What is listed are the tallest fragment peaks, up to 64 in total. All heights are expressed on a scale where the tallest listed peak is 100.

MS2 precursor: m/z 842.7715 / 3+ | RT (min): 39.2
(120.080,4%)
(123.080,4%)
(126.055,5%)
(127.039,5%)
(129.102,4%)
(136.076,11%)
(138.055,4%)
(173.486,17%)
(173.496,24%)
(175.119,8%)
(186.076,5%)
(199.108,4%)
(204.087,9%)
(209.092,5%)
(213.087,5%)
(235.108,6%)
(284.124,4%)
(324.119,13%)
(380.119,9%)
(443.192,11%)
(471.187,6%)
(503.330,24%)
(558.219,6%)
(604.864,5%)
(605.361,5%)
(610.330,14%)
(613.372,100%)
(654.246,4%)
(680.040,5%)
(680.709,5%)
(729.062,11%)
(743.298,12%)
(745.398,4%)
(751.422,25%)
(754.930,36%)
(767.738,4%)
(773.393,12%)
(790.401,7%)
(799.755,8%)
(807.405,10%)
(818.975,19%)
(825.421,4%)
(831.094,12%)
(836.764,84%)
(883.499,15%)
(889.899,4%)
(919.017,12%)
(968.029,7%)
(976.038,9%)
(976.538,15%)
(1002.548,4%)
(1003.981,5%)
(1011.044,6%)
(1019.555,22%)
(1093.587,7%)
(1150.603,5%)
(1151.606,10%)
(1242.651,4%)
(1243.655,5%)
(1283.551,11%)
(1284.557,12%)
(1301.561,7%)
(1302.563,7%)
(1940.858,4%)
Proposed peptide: EPDFSNAEKPADIRQPIDKVTR (fairly confident, 90%)
Mods: none
Chemical formula: C109H176N32O37
Calculated mass: 2525.2874 Da
Explained intensity: 65%
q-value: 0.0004
Precursor neutral mass: 2525.293 Da
Stretches of unproven order: P10-D12, I13-D18, K19-T21
Marked peaks:
ion	m/z
Imm-F	120.080
y1	175.119
a2	199.108
b2-18	209.092
internal PD	213.087
internal FS	235.108
internal PAD	284.124
b3-18	324.119
b4-18	471.187
y4	503.330
b5-18	558.219
y10-17^2	604.864
y10-17^2 isotope	605.361
y10^2	613.372
y19^3	729.062
b7-18	743.298
y13^2	754.930
y21^3	799.755
y14^2	818.975
precursor-18^3	836.764
y15^2	883.499
y16^2	919.017
y17^2	976.038
y17^2 isotope	976.538
b18-17^2	1003.981
y18-17^2	1011.044
y18^2	1019.555
y20^2	1150.603
b12-18	1283.551
b12-18 isotope	1284.557
b12	1301.561
b12 isotope	1302.563

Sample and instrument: Peptides were generated by digestion with trypsin. Instrument and fragmentation method: Orbitrap Fusion, HCD.